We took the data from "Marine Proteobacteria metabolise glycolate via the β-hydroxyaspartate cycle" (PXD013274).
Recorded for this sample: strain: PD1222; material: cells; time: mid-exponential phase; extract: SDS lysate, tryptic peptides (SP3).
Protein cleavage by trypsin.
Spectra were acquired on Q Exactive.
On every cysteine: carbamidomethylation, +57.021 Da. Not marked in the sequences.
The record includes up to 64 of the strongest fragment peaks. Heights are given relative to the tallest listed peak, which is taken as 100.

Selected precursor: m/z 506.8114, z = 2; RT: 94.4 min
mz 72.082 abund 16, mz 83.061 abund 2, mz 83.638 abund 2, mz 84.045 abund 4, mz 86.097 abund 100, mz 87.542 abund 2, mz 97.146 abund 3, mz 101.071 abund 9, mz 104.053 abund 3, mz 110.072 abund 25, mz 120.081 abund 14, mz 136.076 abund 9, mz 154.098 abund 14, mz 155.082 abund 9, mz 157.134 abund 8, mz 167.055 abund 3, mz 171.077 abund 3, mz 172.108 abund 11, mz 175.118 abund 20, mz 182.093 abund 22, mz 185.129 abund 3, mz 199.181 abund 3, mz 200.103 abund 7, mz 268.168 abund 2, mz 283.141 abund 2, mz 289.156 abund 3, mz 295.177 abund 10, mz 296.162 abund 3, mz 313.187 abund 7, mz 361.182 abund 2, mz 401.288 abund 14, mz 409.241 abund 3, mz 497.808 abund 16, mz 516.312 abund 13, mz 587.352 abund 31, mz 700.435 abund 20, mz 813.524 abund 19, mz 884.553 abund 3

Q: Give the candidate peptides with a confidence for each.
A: QALLADLLR, 0.99

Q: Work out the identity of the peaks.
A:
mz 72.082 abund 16 unknown, mz 83.061 abund 2 unknown, mz 83.638 abund 2 unknown, mz 84.045 abund 4 imm. Q-NH3, mz 86.097 abund 100 imm. L/I, mz 87.542 abund 2 unknown, mz 97.146 abund 3 unknown, mz 101.071 abund 9 a1, mz 104.053 abund 3 unknown, mz 110.072 abund 25 unknown, mz 120.081 abund 14 unknown, mz 136.076 abund 9 unknown, mz 154.098 abund 14 unknown, mz 155.082 abund 9 unknown, mz 157.134 abund 8 internal AL-CO, mz 167.055 abund 3 unknown, mz 171.077 abund 3 unknown, mz 172.108 abund 11 a2, mz 175.118 abund 20 y1, mz 182.093 abund 22 b2-H2O, mz 185.129 abund 3 internal AL, mz 199.181 abund 3 unknown, mz 200.103 abund 7 b2, mz 268.168 abund 2 unknown, mz 283.141 abund 2 unknown, mz 289.156 abund 3 unknown, mz 295.177 abund 10 b3-H2O, mz 296.162 abund 3 b3-NH3, mz 313.187 abund 7 b3, mz 361.182 abund 2 unknown, mz 401.288 abund 14 y3, mz 409.241 abund 3 b4-NH3, mz 497.808 abund 16 precursor-H2O^2, mz 516.312 abund 13 y4, mz 587.352 abund 31 y5, mz 700.435 abund 20 y6, mz 813.524 abund 19 y7, mz 884.553 abund 3 y8